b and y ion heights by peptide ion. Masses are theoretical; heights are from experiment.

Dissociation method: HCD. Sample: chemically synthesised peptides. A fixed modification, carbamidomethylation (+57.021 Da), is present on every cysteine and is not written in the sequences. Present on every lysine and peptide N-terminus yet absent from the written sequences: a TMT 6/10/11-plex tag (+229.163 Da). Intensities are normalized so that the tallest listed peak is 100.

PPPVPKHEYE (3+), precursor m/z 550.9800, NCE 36
productMz 148.060 | int 11 | ann y1+
productMz 311.124 | int 10 | ann y2+
productMz 327.223 | int 32 | ann b1+
productMz 424.276 | int 7 | ann b2+
productMz 516.272 | int 19 | ann y6++
productMz 537.857 | int 100 | ann b6++
productMz 577.225 | int 11 | ann y4+
productMz 606.387 | int 29 | ann b7++
productMz 620.397 | int 51 | ann b4+
productMz 662.859 | int 6 | ann y9++
productMz 670.908 | int 12 | ann b8++
productMz 934.483 | int 7 | ann y5+
productMz 1031.536 | int 40 | ann y6+
productMz 1130.604 | int 2 | ann y7+
productMz 1227.657 | int 3 | ann y8+
productMz 1324.710 | int 6 | ann y9+

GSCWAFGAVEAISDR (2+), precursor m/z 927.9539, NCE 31
productMz 175.119 | int 100 | ann y1+
productMz 287.192 | int 13 | ann b1+
productMz 374.224 | int 15 | ann b2+
productMz 377.178 | int 16 | ann y3+
productMz 490.262 | int 5 | ann y4+
productMz 534.254 | int 36 | ann b3+
productMz 561.299 | int 46 | ann y5+
productMz 690.342 | int 13 | ann y6+
productMz 720.334 | int 29 | ann b4+
productMz 791.371 | int 38 | ann b5+
productMz 917.469 | int 30 | ann y9+
productMz 938.439 | int 24 | ann b6+
productMz 995.461 | int 9 | ann b7+
productMz 1064.537 | int 22 | ann y10+
productMz 1066.498 | int 13 | ann b8+
productMz 1135.574 | int 14 | ann y11+
productMz 1165.566 | int 10 | ann b9+
productMz 1294.609 | int 12 | ann b10+
productMz 1478.730 | int 7 | ann b12+

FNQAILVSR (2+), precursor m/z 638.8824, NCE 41
productMz 175.119 | int 62 | ann y1+
productMz 262.151 | int 15 | ann y2+
productMz 361.219 | int 8 | ann y3+
productMz 377.239 | int 22 | ann b1+
productMz 474.303 | int 14 | ann y4+
productMz 491.282 | int 22 | ann b2+
productMz 587.388 | int 9 | ann y5+
productMz 619.340 | int 63 | ann b3+
productMz 658.425 | int 12 | ann y6+
productMz 690.377 | int 100 | ann b4+
productMz 786.483 | int 11 | ann y7+
productMz 803.461 | int 60 | ann b5+
productMz 900.526 | int 20 | ann y8+
productMz 916.545 | int 23 | ann b6+
productMz 1015.614 | int 3 | ann b7+

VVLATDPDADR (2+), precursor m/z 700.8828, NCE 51
productMz 175.119 | int 100 | ann y1+
productMz 290.146 | int 5 | ann y2+
productMz 329.239 | int 67 | ann b1+
productMz 361.183 | int 51 | ann y3+
productMz 428.307 | int 39 | ann b2+
productMz 476.210 | int 3 | ann y4+
productMz 541.391 | int 18 | ann b3+
productMz 573.263 | int 24 | ann y5+
productMz 612.428 | int 5 | ann b4+
productMz 828.503 | int 2 | ann b6+